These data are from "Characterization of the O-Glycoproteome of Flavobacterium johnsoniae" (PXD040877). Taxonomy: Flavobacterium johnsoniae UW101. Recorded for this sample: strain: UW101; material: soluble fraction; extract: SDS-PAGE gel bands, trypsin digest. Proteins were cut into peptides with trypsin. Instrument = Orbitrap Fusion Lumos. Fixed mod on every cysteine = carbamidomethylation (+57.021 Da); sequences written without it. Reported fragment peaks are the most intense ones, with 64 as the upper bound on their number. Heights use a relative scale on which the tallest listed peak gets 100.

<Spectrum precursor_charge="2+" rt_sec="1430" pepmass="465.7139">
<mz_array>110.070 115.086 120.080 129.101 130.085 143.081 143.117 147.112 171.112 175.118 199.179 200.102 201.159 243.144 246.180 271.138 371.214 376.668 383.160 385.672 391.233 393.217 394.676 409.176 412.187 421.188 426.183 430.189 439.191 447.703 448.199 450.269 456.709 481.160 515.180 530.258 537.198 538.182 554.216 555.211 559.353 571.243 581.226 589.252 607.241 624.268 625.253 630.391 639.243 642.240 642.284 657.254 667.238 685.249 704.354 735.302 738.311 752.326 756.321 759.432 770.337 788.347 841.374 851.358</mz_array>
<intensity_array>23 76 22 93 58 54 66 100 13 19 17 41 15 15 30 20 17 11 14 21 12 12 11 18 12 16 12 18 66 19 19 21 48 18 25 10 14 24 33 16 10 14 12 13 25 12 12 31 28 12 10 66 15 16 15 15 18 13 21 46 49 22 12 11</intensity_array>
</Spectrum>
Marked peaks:
  147.11 y1+ +K
  246.18 y2+ +V
  450.27 y4+ +GF
  589.25 y5+ +D[Cation:Al]
  788.35 y8+ +GAA
  394.68 y8++
  143.08 b2+ +AA
  200.10 b3+ +G
  271.14 b4+ +A
  481.16 b6+ +AD[Cation:Al]
  538.18 b7+ +G
  685.25 b8+ +F
  129.10 y1-H2O+
  130.09 y1-NH3+
  571.24 y5-H2O+
  642.28 y6-H2O+
  770.34 y8-H2O+
  385.67 y8-H2O++
  841.37 y9-H2O+
  421.19 y9-H2O++
  667.24 b8-H2O+
  115.09 a2+
  243.14 a4+
  657.25 a8+
  456.71 precursor-H2O++
  120.08 immonium F
First choice: AAGAADGFVK with an aluminium ion in place of three protons (+23.958 Da); the site is not settled - 90%
Protein match: Dihydrolipoyl dehydrogenase (Fjoh_4676, A5FAU2); Residues: 385-394